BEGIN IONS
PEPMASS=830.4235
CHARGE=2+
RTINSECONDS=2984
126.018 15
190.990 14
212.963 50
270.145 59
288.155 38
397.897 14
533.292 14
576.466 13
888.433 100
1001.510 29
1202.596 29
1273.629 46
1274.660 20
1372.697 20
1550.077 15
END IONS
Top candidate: TSVVANSLPEEADSLK, highly likely
PTMs: none; Elemental formula: C70H118N18O28; Calculated mass: 1658.8363 Da; Precursor error: -2.3 ppm; Share of listed intensity explained: 70%; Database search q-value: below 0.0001; From protein: A-kinase anchoring protein 9 (AKAP9, A0A3Q1MK49); Protein positions: 2512-2527; Measured neutral mass: 1658.832 Da; Order taken from the database: T1-V3, N6-S7, P9-E11, A12-K16
Matched peaks:
270.15,b3-H2O
288.16,b3
533.29,y5
888.43,y8
1001.51,y9
1202.60,y11
1273.63,y12
1372.70,y13

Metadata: The sample material stems from Bos taurus. The sample: strain: German Holstein; material: kidney cortex and medulla; medium: total mixed ration, 15% crude protein. Enzyme: trypsin. Tandem mass spectra were obtained on Q Exactive HF.